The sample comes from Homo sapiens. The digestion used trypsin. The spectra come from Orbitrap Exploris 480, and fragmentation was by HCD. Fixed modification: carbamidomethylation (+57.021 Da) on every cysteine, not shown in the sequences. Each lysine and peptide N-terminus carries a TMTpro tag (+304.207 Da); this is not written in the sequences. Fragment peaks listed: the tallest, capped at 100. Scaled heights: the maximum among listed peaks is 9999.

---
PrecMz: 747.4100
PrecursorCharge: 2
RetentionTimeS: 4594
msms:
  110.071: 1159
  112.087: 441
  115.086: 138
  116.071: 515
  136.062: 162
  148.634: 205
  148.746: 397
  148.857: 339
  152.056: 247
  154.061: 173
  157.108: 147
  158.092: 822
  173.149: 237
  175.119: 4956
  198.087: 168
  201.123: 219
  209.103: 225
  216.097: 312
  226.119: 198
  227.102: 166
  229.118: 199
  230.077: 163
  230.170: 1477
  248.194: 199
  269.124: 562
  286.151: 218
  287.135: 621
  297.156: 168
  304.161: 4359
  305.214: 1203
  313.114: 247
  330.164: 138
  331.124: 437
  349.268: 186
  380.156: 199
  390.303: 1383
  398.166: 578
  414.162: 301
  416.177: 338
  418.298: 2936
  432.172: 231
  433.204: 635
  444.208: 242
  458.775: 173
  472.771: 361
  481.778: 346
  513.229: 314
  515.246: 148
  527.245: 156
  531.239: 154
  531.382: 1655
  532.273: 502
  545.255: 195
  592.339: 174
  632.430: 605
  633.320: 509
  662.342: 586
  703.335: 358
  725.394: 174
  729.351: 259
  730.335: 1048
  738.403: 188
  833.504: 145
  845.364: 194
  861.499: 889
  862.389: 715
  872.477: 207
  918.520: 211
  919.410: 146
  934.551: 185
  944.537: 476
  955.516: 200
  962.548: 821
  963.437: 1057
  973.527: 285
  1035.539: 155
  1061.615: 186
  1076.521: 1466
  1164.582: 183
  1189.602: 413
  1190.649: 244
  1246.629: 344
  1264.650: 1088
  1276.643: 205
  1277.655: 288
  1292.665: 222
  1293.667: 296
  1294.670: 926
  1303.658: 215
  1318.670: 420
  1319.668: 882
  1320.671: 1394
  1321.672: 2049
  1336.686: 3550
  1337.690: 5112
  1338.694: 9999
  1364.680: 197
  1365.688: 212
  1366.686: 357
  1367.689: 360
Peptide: LITDNTVEER (confident)
Chemical formula: C57[13C]7H109N15[15N]2O23; Monoisotopic mass: 1492.8058 Da; Precursor mass error: -0.2 ppm; Share of listed intensity explained: 42%; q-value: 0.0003; From protein: SWI/SNF-related matrix-associated actin-dependent regulator of chromatin subfamily A member 1 (SMARCA1, P28370); Protein positions: 610-619
Annotation: y1 at 175.119 | y2 at 304.161 | y3 at 433.204 | y4 at 532.273 | y5 at 633.320 | y7 at 862.389 | y8 at 963.437 | y9 at 1076.521 | b1 at 418.298 | b2 at 531.382 | b3 at 632.430 | b5 at 861.499 | b6 at 962.548 | b7 at 1061.615 | b8 at 1190.649 | y1-H2O at 157.108 | y1-NH3 at 158.092 | y2-H2O at 286.151 | y2-NH3 at 287.135 | y3-NH3 at 416.177 | y4-NH3 at 515.246 | y6-H2O at 729.351 | y6-NH3 at 730.335 | y7-NH3 at 845.364 | b6-H2O at 944.537 | a1 at 390.303 | a5 at 833.504 | a6 at 934.551 | precursor-H2O++ at 738.403 | int(TDN-H2O) at 313.114 | int(ITD) at 330.164 | int(TDN) at 331.124 | int(TDNT) at 432.172 | int(ITDN) at 444.208 | immonium R-NH3 at 112.087 | whole tag at 305.214